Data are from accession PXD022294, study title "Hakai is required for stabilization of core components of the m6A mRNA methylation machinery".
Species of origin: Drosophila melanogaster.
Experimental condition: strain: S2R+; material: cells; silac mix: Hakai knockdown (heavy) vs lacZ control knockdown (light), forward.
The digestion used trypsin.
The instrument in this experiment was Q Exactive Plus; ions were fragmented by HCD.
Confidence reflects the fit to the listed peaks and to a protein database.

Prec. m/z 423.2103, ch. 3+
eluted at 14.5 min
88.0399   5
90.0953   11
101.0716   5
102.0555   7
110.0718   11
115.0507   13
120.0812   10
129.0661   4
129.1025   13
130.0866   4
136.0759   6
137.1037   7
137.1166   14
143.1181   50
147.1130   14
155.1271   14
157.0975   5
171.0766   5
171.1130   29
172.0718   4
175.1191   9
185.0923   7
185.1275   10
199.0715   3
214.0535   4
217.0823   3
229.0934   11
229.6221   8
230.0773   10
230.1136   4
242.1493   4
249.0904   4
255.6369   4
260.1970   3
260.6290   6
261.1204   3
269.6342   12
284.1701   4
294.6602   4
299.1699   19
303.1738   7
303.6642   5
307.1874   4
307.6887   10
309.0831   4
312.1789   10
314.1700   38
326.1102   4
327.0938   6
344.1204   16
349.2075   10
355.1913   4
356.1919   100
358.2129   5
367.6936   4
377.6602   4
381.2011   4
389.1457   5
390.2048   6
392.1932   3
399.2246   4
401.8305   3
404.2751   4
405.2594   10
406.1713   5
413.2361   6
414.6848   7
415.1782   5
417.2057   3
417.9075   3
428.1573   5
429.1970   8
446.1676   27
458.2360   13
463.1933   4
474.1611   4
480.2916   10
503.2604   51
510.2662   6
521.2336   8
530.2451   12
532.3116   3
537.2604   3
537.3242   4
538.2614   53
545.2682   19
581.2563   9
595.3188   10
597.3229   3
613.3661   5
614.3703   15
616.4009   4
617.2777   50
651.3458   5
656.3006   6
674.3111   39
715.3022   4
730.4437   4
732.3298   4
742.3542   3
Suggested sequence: QR(+10.01)NEISTDER(+10.01)
Posterior probability: 0.99
Modifications: a heavy SILAC label on R2 and a heavy SILAC label on R10 | Molecular formula: C36[13C]12H82N10[15N]8O21 | Calculated mass: 1266.6067 Da | Intensity explained: 22% | Observed mass: 1266.609 Da | Stretches of unproven order: Q1-E4
Ion assignments: 88.04 -> Imm-D, 101.07 -> a1, 102.06 -> Imm-E, 185.13 -> y1, 260.63 -> b4-H2O++, 261.12 -> b4-NH3++, 269.63 -> b4++, 314.17 -> y2, 392.19 -> b3-NH3, 417.21 -> precursor-H2O+++, 429.20 -> y3, 510.27 -> a4, 521.23 -> b4-NH3, 530.25 -> y4, 538.26 -> b4, 617.28 -> y5, 651.35 -> b5